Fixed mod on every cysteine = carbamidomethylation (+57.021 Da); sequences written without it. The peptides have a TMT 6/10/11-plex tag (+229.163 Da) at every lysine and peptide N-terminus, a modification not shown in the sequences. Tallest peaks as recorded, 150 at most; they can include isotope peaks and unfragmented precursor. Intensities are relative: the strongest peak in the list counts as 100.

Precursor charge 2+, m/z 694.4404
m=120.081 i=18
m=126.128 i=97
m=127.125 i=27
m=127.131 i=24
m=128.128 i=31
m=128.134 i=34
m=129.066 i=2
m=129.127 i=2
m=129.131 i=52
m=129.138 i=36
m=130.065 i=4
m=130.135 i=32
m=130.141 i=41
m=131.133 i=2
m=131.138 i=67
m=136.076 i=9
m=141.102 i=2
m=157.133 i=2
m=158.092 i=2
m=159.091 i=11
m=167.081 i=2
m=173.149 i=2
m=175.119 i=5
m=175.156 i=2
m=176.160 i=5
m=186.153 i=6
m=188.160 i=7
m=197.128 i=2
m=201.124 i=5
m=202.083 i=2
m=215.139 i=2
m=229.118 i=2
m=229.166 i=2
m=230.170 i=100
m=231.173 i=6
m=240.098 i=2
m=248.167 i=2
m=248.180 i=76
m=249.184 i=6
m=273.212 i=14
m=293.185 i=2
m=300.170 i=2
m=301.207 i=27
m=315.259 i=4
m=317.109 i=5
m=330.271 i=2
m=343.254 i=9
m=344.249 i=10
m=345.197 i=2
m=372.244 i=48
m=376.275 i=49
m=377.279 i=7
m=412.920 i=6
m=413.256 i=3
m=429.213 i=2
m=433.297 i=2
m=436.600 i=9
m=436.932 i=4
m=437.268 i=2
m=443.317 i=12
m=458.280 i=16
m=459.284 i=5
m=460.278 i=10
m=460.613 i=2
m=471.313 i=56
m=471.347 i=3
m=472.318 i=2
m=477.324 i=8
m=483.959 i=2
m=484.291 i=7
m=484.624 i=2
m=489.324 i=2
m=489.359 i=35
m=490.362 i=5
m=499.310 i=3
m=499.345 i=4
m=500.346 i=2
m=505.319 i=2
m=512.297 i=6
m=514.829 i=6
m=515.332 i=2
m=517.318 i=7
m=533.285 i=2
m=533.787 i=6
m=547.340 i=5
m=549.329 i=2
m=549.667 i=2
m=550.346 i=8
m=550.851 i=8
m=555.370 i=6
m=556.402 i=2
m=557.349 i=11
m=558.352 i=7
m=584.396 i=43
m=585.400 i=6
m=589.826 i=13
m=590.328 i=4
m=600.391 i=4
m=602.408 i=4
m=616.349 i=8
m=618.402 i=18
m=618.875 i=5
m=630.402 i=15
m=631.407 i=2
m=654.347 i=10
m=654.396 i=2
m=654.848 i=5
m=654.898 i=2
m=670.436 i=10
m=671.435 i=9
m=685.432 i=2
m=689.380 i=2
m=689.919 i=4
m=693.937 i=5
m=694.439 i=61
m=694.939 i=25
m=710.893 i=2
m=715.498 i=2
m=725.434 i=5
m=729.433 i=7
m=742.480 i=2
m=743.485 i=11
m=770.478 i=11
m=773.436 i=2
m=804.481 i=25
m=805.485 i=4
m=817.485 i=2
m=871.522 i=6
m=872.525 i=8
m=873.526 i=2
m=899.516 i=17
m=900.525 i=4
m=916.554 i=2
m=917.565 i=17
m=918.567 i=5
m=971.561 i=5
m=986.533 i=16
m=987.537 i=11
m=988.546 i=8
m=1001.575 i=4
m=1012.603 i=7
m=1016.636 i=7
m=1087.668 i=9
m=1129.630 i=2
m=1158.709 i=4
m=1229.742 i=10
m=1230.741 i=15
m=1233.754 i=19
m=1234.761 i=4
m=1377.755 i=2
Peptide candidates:
* AAVLWELK	0.99
Modifications: only the fixed ones
Calculated mass: 1386.8641 Da
Share of listed intensity explained: 65%
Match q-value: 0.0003
Observed mass: 1386.866 Da
Explained peaks:
126.128 reporter
127.125 reporter
127.131 reporter
128.128 reporter
128.134 reporter
129.127 reporter
129.131 reporter
129.138 reporter
130.135 reporter
130.141 reporter
131.133 reporter
131.138 reporter
159.091 immonium W
230.170 intact tag
231.173 intact tag M+1
273.212 a1
300.170 int LW
301.207 b1
344.249 a2
372.244 b2
376.275 y1
377.279 y1 M+1
429.213 int LWE
443.317 a3
471.313 b3
471.347 y2-H2O
472.318 b3 M+1
489.359 y2
490.362 y2 M+1
556.402 a4
584.396 b4
585.400 b4 M+1
600.391 y3-H2O
618.402 y3
685.432 prec-H2O^2
694.439 prec^2
694.939 prec^2 M+1
742.480 a5
770.478 b5
804.481 y4
805.485 y4 M+1
871.522 a6
899.516 b6
900.525 b6 M+1
917.565 y5
918.567 y5 M+1
1012.603 b7
1016.636 y6
1087.668 y7

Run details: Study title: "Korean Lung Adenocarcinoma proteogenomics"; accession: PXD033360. The sample originates from Homo sapiens. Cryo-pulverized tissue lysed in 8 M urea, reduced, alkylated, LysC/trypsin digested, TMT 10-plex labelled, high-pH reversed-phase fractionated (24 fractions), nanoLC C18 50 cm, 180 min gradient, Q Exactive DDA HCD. Protease used: trypsin. Note that the data were acquired on Q Exactive with HCD fragmentation.